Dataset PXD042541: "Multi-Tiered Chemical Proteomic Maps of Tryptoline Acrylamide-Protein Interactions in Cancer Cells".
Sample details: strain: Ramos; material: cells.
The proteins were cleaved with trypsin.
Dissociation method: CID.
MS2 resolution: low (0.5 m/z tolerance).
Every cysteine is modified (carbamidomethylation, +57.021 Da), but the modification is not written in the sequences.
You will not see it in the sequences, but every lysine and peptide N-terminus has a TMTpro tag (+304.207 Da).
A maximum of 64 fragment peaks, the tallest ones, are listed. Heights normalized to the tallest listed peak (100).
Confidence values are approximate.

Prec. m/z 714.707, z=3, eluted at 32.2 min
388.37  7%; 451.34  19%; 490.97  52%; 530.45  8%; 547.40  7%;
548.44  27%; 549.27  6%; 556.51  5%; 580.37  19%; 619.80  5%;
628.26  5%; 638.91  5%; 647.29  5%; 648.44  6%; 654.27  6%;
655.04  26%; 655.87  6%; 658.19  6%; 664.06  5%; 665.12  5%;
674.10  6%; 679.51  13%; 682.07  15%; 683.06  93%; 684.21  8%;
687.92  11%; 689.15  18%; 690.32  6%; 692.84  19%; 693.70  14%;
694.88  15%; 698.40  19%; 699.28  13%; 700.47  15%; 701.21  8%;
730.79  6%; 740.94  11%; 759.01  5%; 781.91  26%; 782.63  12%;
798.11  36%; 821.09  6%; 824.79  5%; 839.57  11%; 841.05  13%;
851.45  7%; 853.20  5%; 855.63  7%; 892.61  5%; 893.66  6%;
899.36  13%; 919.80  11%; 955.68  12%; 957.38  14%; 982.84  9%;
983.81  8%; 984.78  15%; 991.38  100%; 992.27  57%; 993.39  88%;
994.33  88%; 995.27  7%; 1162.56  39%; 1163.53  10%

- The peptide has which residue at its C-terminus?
  Lysine, i.e. K.

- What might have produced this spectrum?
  {"CDFCCDKPK": "99%"}

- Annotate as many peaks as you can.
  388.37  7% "?"; 451.34  19% "y1"; 490.97  52% "y3^2+"; 530.45  8% "y2-18"; 547.40  7% "?";
548.44  27% "y2"; 549.27  6% "y2 isotope"; 556.51  5% "?"; 580.37  19% "b2"; 619.80  5% "?";
628.26  5% "?"; 638.91  5% "?"; 647.29  5% "?"; 648.44  6% "?"; 654.27  6% "?";
655.04  26% "?"; 655.87  6% "?"; 658.19  6% "?"; 664.06  5% "?"; 665.12  5% "?";
674.10  6% "?"; 679.51  13% "?"; 682.07  15% "?"; 683.06  93% "?"; 684.21  8% "?";
687.92  11% "?"; 689.15  18% "?"; 690.32  6% "?"; 692.84  19% "?"; 693.70  14% "?";
694.88  15% "?"; 698.40  19% "?"; 699.28  13% "?"; 700.47  15% "?"; 701.21  8% "?";
730.79  6% "?"; 740.94  11% "?"; 759.01  5% "?"; 781.91  26% "y7^2+"; 782.63  12% "?";
798.11  36% "b7^2+"; 821.09  6% "?"; 824.79  5% "?"; 839.57  11% "y8^2+"; 841.05  13% "?";
851.45  7% "?"; 853.20  5% "?"; 855.63  7% "?"; 892.61  5% "?"; 893.66  6% "?";
899.36  13% "?"; 919.80  11% "?"; 955.68  12% "?"; 957.38  14% "?"; 982.84  9% "?";
983.81  8% "?"; 984.78  15% "?"; 991.38  100% "?"; 992.27  57% "?"; 993.39  88% "?";
994.33  88% "?"; 995.27  7% "?"; 1162.56  39% "b6"; 1163.53  10% "b6 isotope"

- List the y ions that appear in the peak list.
  y1, y2, y3, y7 and y8.

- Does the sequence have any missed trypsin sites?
  Count: 0.

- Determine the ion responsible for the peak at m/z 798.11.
  mz=798.11; ion=b7^2+; description=the first 7 residues (CDFCCDK), charge 2+